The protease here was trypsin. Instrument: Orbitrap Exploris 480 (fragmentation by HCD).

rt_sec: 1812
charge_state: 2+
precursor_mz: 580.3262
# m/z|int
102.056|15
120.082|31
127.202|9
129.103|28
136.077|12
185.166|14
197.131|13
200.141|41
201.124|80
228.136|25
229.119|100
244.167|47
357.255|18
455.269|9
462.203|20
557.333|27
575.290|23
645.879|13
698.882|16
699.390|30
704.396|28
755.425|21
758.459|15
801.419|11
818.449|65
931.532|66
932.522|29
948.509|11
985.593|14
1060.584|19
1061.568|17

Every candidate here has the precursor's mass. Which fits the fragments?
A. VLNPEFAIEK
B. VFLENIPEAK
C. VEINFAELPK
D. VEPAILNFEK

Answer: C
Matched fragment ions of the b and y series: 1 for A, 2 for B, 8 for C and 3 for D.

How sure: 99%
Peak assignments: 102.06 E immonium | 120.08 F immonium | 129.10 y1-H2O | 200.14 internal IN-CO | 201.12 a2 | 228.14 internal IN | 229.12 b2 | 244.17 y2 | 357.26 y3 | 462.20 internal NFAE | 557.33 y5 | 704.40 y6 | 801.42 y7-NH3 | 818.45 y7 | 931.53 y8 | 1060.58 y9